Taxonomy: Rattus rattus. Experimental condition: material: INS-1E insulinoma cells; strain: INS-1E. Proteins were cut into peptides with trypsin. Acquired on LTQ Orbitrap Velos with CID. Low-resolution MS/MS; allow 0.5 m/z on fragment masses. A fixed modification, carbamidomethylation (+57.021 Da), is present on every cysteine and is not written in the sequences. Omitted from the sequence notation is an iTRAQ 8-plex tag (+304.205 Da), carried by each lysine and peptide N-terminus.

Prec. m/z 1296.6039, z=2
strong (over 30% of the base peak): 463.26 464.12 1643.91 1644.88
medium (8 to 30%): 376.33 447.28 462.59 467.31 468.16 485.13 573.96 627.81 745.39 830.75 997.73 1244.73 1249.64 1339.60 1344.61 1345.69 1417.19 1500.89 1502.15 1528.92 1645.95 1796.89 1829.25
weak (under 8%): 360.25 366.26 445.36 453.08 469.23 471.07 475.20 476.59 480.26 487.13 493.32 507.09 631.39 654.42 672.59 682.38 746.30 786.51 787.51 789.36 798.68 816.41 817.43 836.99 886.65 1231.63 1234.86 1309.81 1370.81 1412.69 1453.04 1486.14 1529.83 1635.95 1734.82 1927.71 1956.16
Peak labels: y(4) 507.09, y(15) 1734.82, b(1) 376.33, b(2) 463.26, b(4) 631.39, b(5) 787.51, b(10) 1344.61, b(12) 1528.92, b(13) 1643.91, b(2)-H2O 445.36, a(12) 1500.89, b(2) 13C 464.12, b(10) 13C 1345.69, b(12) 13C 1529.83, b(13) 13C 1644.88
Peptide call: ASPARAPCTQALDLAEEDEED (very likely, 90%)
PTMs: only the fixed ones
Molecular formula: C99[13C]7H170N29[15N]O43S
Theoretical neutral mass: 2591.1964 Da
Error: -1.2 ppm
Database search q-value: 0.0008
Observed mass: 2591.193 Da
Residues whose order the peaks leave open: P3-A4, P7-Q10, A11-L12, L14-E17, D18-D21